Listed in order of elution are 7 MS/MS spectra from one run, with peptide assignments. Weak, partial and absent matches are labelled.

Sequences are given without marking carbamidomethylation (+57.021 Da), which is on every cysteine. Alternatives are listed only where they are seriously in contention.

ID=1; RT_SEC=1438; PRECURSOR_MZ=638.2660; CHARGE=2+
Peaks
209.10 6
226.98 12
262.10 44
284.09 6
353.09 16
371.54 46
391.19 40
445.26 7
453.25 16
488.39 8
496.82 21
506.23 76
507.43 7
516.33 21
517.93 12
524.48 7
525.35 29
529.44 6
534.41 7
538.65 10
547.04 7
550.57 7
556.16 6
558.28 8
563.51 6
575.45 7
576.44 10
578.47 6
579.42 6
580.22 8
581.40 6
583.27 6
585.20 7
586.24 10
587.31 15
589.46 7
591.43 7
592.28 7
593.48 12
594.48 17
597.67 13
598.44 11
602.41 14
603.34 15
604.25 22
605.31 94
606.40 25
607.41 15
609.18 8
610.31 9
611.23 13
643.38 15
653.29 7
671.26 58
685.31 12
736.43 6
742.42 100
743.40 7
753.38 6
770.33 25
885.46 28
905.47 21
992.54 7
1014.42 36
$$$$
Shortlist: {"D[-18.0106]EGSYHVDESR": 0.75, "DE[-18.0106]GSYHVDESR": 0.15}
What each peak is (first sequence): [(209.10, "b2-H2O"), (226.98, "b2"), (262.10, "y2"), (284.09, "b3"), (353.09, "b4-H2O"), (371.54, "y6++"), (391.19, "y3"), (453.25, "y7++"), (496.82, "y8++"), (506.23, "y4"), (507.43, "y4 isotope"), (516.33, "y9-H2O++ or b5-H2O"), (525.35, "y9++"), (587.31, "y5-H2O"), (605.31, "y5"), (606.40, "y5 isotope"), (653.29, "b6-H2O"), (671.26, "b6"), (742.42, "y6"), (743.40, "y6 isotope"), (770.33, "b7"), (885.46, "b8"), (905.47, "y7"), (992.54, "y8"), (1014.42, "b9")]

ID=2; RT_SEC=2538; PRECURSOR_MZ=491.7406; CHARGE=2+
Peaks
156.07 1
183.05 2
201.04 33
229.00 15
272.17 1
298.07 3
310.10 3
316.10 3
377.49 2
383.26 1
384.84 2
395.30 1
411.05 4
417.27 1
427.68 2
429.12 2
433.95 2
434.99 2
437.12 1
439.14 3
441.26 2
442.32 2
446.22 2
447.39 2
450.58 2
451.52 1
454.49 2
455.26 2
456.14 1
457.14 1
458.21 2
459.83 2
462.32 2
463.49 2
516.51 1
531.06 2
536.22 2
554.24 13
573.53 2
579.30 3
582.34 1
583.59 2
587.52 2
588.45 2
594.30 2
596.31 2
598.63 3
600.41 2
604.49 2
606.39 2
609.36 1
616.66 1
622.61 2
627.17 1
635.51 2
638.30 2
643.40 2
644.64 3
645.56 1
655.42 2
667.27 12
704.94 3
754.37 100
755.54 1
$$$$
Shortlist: {"DISLS[+27.9949]EYK": 0.90}
Modifications: formylation on S5
Explained intensity: 65%
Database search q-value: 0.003
Protein's organism: Mus musculus
Order not fixed by the main ion series: D1-I2, Y7-K8
What each peak is: [(201.04, "a2"), (229.00, "b2"), (298.07, "b3-H2O"), (310.10, "y2"), (316.10, "b3"), (429.12, "b4"), (439.14, "y3"), (554.24, "y4"), (667.27, "y5"), (754.37, "y6"), (755.54, "y6 isotope")]

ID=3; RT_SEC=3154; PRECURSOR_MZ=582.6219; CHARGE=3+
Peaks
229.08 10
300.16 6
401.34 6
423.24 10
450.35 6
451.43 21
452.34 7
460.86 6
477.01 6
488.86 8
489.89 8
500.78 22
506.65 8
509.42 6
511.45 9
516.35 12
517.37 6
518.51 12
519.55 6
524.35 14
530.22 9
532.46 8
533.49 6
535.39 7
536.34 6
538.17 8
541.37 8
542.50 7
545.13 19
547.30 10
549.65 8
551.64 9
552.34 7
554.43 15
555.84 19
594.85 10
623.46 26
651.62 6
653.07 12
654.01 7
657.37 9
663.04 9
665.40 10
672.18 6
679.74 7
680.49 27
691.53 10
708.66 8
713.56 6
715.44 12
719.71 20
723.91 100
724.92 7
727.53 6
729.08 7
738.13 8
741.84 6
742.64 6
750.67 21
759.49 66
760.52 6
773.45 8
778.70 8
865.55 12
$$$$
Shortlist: {"[+27.9949]-EAASNGVLIQMEKGDR": 0.80}
What each peak is: [(229.08, "b2"), (300.16, "b3"), (488.86, "y8++"), (594.85, "y10++"), (623.46, "y11++"), (657.37, "b7"), (680.49, "y12++"), (691.53, "b13-H2O++"), (723.91, "y13++"), (729.08, "b14++"), (759.49, "y14++")]

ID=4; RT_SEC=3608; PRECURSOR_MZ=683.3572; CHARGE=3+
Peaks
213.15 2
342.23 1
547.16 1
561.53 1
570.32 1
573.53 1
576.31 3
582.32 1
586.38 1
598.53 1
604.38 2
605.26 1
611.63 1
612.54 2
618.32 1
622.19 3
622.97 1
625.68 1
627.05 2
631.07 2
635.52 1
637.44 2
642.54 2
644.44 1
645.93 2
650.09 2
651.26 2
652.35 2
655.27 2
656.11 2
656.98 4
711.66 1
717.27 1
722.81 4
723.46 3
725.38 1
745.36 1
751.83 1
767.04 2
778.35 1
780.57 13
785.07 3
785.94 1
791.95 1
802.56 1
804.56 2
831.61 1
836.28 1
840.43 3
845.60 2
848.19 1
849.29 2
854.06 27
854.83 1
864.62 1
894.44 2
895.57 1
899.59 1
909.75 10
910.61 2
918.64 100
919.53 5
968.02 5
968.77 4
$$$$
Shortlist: {"IVEFDLAQQTVIDAKDS[+27.9949]K": 0.85}
Modifications: formylation on S17
Explained intensity: 63%
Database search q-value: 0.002
Order not fixed by the main ion series: L6-A7, Q8-D13, A14-K18
What each peak is: [(576.31, "y5"), (604.38, "b5"), (631.07, "y11++"), (722.81, "y13++"), (780.57, "y14++"), (854.06, "y15++"), (909.75, "y16-H2O++"), (918.64, "y16++"), (968.02, "y17++")]

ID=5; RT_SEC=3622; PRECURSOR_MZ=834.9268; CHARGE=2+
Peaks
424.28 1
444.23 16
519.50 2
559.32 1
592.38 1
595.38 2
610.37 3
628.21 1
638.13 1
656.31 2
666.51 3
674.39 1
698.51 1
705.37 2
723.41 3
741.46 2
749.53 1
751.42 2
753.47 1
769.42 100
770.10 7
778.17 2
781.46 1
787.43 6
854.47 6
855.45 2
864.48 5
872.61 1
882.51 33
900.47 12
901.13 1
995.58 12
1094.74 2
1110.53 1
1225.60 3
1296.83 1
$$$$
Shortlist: {"[+27.9949]-EAATSSVLLPLDPGDR": 0.40, "EAATSS[+27.9949]VLLPLDPGDR": 0.20, "EAATS[+27.9949]SVLLPLDPGDR": 0.20}
What each peak is (first sequence): [(444.23, "y4"), (559.32, "y5"), (751.42, "y7-H2O"), (769.42, "y7"), (787.43, "b8"), (864.48, "y8-H2O"), (882.51, "y8"), (900.47, "b9"), (995.58, "y9"), (1225.60, "b12")]

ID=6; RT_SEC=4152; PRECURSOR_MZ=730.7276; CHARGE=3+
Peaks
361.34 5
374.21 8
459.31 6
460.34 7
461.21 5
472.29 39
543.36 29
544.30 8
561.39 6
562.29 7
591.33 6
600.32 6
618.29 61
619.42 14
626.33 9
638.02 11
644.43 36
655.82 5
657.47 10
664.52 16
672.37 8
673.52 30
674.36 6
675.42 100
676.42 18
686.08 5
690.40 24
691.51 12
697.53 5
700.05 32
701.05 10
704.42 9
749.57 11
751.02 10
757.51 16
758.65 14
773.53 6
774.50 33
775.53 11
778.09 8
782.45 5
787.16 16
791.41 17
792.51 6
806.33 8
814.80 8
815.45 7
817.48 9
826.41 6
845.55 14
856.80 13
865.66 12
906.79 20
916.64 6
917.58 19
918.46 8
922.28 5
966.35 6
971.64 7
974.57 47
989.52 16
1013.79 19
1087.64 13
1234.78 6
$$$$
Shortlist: {"Q[+0.9840]LNPENIRPGGPAGLSRSLGR": 0.15, "QLN[+0.9840]PENIRPGGPAGLSRSLGR": 0.15, "LFLWGSNGVGINRGVGSSRGR at M+1": 0.05}
What each peak is (first sequence): [(638.02, "b12++"), (657.47, "y6-H2O"), (664.52, "b13-H2O++"), (673.52, "b13++"), (675.42, "y6"), (676.42, "y6 isotope"), (697.53, "b6"), (749.57, "b15-H2O++"), (782.45, "a7"), (845.55, "y8"), (916.64, "y9"), (917.58, "y18++"), (974.57, "y19++"), (1013.79, "y10")]

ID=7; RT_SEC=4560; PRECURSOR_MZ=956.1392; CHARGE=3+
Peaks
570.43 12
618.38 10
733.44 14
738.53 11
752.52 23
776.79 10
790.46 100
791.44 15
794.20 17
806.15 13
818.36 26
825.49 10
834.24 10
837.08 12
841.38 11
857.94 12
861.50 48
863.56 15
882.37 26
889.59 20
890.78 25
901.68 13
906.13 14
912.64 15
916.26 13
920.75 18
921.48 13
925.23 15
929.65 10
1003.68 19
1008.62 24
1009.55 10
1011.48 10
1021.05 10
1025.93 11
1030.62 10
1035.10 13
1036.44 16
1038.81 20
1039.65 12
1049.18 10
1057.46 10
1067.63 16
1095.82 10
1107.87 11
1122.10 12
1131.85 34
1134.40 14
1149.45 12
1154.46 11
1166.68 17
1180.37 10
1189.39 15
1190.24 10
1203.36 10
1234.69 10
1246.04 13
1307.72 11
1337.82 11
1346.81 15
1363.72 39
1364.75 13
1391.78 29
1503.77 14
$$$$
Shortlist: no confident match

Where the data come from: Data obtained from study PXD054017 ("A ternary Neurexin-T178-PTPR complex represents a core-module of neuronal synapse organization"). Species in the dataset: Mus musculus and Rattus norvegicus. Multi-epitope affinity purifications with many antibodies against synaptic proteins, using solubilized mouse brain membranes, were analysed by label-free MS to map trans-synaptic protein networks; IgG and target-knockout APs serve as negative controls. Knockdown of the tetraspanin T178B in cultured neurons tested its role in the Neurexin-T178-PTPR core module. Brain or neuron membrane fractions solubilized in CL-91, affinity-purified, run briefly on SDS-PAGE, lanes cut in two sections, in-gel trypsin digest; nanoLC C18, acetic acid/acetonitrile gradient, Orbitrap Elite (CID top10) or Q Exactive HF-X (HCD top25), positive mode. Cleaved with trypsin. The fragments were produced by CID. MS2 resolution: low (0.5 m/z tolerance).